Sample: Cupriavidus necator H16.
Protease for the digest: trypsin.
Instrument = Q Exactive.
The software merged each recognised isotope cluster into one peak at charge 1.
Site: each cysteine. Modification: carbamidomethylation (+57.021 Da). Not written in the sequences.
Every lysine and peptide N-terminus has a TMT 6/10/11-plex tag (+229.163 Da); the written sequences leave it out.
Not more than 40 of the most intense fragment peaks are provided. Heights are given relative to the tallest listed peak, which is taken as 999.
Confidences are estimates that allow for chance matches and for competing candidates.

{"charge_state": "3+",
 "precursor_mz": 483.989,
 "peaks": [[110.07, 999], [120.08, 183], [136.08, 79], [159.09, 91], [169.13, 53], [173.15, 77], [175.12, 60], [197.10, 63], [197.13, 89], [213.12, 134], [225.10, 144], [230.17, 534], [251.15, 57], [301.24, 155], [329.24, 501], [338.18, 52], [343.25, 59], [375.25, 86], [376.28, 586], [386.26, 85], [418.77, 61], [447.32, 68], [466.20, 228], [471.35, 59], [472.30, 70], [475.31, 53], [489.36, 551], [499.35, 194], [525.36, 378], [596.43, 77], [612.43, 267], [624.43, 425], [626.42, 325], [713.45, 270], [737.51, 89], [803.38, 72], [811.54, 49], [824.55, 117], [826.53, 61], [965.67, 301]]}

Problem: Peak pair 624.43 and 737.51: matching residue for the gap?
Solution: A difference of 113.08 is observed; it matches leucine or isoleucine (L/I), residue mass 113.08.

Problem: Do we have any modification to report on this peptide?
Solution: No.

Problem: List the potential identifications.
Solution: {"VPVVISHLK": 0.99}

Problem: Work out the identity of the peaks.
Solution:
  110.07 Imm-H
  169.13 internal-PV-CO
  197.10 internal-SH-CO
  197.13 internal-PV
  225.10 internal-SH
  230.17 cleaved tag
  251.15 internal-HL
  301.24 a1
  329.24 b1
  338.18 internal-ISH
  376.28 y1
  471.35 y2-H2O
  472.30 b7-H2O 2+
  489.36 y2
  525.36 b3
  596.43 a4
  624.43 b4
  626.42 y3
  713.45 y4
  737.51 b5
  824.55 b6
  826.53 y5

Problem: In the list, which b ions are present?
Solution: b1, b3, b4, b5 and b6.

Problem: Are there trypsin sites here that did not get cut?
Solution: None were missed.

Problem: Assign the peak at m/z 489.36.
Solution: Identity of m/z 489.36: y2 - the last 2 residues (LK), charge 1+.

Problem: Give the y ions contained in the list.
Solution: y1, y2, y3, y4 and y5.